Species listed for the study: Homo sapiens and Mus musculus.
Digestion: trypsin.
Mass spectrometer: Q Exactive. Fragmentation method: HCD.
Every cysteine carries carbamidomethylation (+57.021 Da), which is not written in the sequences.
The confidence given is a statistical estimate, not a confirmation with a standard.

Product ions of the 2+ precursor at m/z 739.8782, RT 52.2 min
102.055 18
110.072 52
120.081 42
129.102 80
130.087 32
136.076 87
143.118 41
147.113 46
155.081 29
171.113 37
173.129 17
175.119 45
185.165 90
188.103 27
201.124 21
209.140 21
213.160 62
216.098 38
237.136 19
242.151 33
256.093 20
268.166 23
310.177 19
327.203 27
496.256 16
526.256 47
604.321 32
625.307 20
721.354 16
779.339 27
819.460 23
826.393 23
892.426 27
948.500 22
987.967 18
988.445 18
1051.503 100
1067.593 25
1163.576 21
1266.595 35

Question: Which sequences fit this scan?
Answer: IVNTPQGCLWYK [99%]

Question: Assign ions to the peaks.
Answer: y1-H2O = 129.102, y1-NH3 = 130.087, Imm-Y = 136.076, y1 = 147.113, a2 = 185.165, internal-NT-CO = 188.103, b2 = 213.160, internal-NT = 216.098, y2 = 310.177, b3 = 327.203, y3 = 496.256, y8(2+) = 526.256, y6 = 826.393, y8 = 1051.503, y10 = 1266.595

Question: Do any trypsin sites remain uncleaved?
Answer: Count: 0.